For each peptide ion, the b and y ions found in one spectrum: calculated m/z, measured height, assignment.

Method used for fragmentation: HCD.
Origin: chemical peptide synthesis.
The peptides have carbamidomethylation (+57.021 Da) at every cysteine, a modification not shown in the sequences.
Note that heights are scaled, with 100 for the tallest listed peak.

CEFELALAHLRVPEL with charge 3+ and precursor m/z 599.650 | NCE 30
132.102, 19 "y1"
290.081, 56 "b2"
358.197, 34 "y3"
432.259, 21 "y7^2"
437.149, 13 "b3"
457.266, 7 "y4"
467.777, 10 "y8^2"
524.319, 14 "y9^2"
536.250, 3 "b9^2"
559.838, 31 "y10^2"
566.192, 6 "b4"
613.367, 20 "y5"
616.380, 39 "y11^2"
670.843, 5 "b11^2"
679.276, 3 "b5"
680.901, 39 "y12^2"
720.377, 3 "b12^2"
726.451, 33 "y6"
750.313, 7 "b6"
754.435, 100 "y13^2"
818.956, 18 "y14^2"
833.424, 4 "b14^2"
863.510, 41 "y7"
934.547, 32 "y8"
1047.631, 12 "y9"
1118.668, 9 "y10"
1231.752, 3 "y11"

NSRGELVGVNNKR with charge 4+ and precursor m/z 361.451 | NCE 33
175.119, 26 "y1"
202.082, 1 "b2"
209.132, 1 "y3^2"
266.154, 17 "y4^2"
303.214, 9 "y2"
315.688, 16 "y5^2"
344.198, 89 "y6^2"
358.183, 2 "b3"
393.733, 28 "y7^2"
414.574, 1 "y11^3"
415.205, 2 "b4"
417.257, 19 "y3"
443.585, 1 "y12^3"
450.275, 1 "y8^2"
531.300, 100 "y4"
544.247, 20 "b5"
630.368, 12 "y5"
657.331, 7 "b6"
687.390, 62 "y6"
786.458, 4 "y7"

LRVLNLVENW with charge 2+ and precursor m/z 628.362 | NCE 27
205.097, 51 "y1"
270.192, 3 "b2"
319.140, 47 "y2"
355.240, 10 "b6^2"
404.774, 7 "b7^2"
448.183, 14 "y3"
469.295, 5 "b8^2"
482.345, 12 "b4"
526.317, 3 "b9^2"
547.251, 3 "y4"
596.388, 13 "b5"
709.472, 55 "b6"
808.540, 95 "b7"
937.583, 100 "b8"
1051.626, 63 "b9"

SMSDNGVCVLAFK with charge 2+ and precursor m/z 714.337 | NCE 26
147.113, 31 "y1"
219.080, 56 "b2"
294.181, 45 "y2"
306.112, 17 "b3"
365.218, 55 "y3"
421.139, 9 "b4"
478.302, 36 "y4"
504.271, 9 "y9^2"
535.182, 9 "b5"
577.371, 13 "y5"
605.300, 20 "y11^2"
670.820, 4 "y12^2"
737.401, 89 "y6"
836.470, 26 "y7"
893.491, 55 "y8"
950.371, 4 "b9"
1007.534, 39 "y9"
1063.455, 4 "b10"
1122.561, 32 "y10"
1209.593, 100 "y11"

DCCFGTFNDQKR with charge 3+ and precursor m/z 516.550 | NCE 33
175.119, 55 "y1"
216.140, 3 "y3^2"
273.653, 4 "y4^2"
276.065, 47 "b2"
303.214, 18 "y2"
330.675, 11 "y5^2"
404.209, 36 "y6^2"
431.272, 31 "y3"
436.096, 15 "b3"
454.733, 27 "y7^2"
483.244, 100 "y8^2"
546.299, 31 "y4"
556.778, 86 "y9^2"
636.793, 67 "y10^2"
660.342, 67 "y5"
716.808, 2 "y11^2"
807.411, 52 "y6"
908.458, 19 "y7"
965.480, 74 "y8"
1112.548, 7 "y9"

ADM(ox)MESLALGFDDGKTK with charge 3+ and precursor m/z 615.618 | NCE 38
147.113, 30 "y1"
187.071, 24 "b2"
248.160, 27 "y2"
332.169, 4 "y6^2"
376.255, 8 "y3"
405.703, 11 "y7^2"
433.277, 44 "y4"
434.214, 8 "y8^2"
465.147, 7 "b4"
548.304, 43 "y5"
594.190, 6 "b5"
663.331, 57 "y6"
681.222, 9 "b6"
756.374, 7 "y14^2"
794.306, 7 "b7"
810.399, 23 "y7"
865.343, 3 "b8"
867.421, 100 "y8"
980.505, 30 "y9"
1051.542, 18 "y10"
1164.626, 2 "y11"
1251.658, 3 "y12"

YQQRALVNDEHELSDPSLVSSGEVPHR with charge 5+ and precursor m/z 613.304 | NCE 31
137.082, 2 "y3^3"
175.119, 21 "y1"
205.119, 10 "y3^2"
292.129, 2 "b2"
312.178, 3 "y2"
347.685, 3 "y6^2"
391.201, 11 "y7^2"
409.231, 64 "y3"
434.717, 17 "y8^2"
484.251, 4 "y9^2"
487.264, 3 "b8^2"
508.299, 23 "y4"
600.283, 13 "b15^3"
637.342, 14 "y5"
647.326, 10 "b5"
661.645, 4 "b17^3"
677.829, 4 "b11^2"
690.349, 3 "y13^2"
694.363, 38 "y6"
742.350, 19 "b12^2"
761.373, 11 "b20^3"
781.395, 31 "y7"
798.892, 18 "b13^2"
842.408, 11 "b14^2"
868.427, 69 "y8"
899.921, 100 "b15^2"
967.496, 14 "y9"
991.964, 25 "b17^2"
1048.506, 8 "b18^2"
1088.548, 7 "b9"
1217.591, 3 "b10"

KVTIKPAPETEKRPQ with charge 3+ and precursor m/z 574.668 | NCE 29
147.076, 5 "y1"
228.171, 10 "b2"
244.129, 5 "y2"
329.218, 3 "b3"
334.229, 1 "b6^2"
369.747, 3 "b7^2"
379.711, 11 "y6^2"
400.230, 4 "y3"
418.274, 2 "b8^2"
442.302, 7 "b4"
444.233, 1 "y7^2"
482.795, 5 "b9^2"
492.759, 43 "y8^2"
528.325, 10 "y4"
533.319, 2 "b10^2"
570.397, 7 "b5"
576.804, 38 "y10^2"
597.840, 3 "b11^2"
640.852, 33 "y11^2"
657.368, 5 "y5"
697.394, 11 "y12^2"
738.487, 11 "b7"
739.938, 2 "b13^2"
747.917, 100 "y13^2"
758.416, 14 "y6"
797.452, 47 "y14^2"
887.458, 6 "y7"
964.583, 3 "b9"
984.511, 12 "y8"
1055.548, 2 "y9"
1152.601, 28 "y10"
1280.696, 1 "y11"

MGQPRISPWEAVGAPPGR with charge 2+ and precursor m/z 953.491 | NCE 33
175.119, 31 "y1"
426.246, 100 "y4"
554.305, 12 "y6"
570.282, 9 "b5"
724.410, 41 "y8"
795.431, 45 "y15^2"
1136.585, 44 "y11"
1182.572, 26 "b10"
1223.617, 37 "y12"
1336.701, 15 "y13"
1480.737, 52 "b14"

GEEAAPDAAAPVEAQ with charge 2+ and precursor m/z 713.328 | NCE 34
147.076, 100 "y1"
187.071, 49 "b2"
218.114, 48 "y2"
316.114, 33 "b3"
347.156, 12 "y3"
387.151, 28 "b4"
446.225, 2 "y4"
458.188, 20 "b5"
543.277, 83 "y5"
555.241, 6 "b6"
614.314, 22 "y6"
670.268, 5 "b7"
685.352, 1 "y7"
741.305, 9 "b8"
756.389, 1 "y8"
812.342, 9 "b9"
883.379, 9 "b10"
968.468, 10 "y10"
980.432, 1 "b11"
1039.505, 1 "y11"
1079.500, 2 "b12"
1208.543, 1 "b13"
1279.580, 1 "b14"

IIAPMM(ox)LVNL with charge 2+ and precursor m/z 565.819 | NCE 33
132.102, 64 "y1"
227.175, 100 "b2"
246.145, 74 "y2"
298.213, 23 "b3"
526.306, 29 "b5"
673.341, 74 "b6"
786.425, 49 "b7"
885.494, 16 "b8"

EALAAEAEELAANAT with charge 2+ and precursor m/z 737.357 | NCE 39
120.066, 17 "y1"
191.103, 14 "y2"
201.087, 100 "b2"
305.146, 2 "y3"
314.171, 34 "b3"
385.208, 23 "b4"
456.245, 18 "b5"
585.288, 20 "b6"
656.325, 11 "b7"
785.368, 15 "b8"
914.410, 15 "b9"
1027.494, 3 "b10"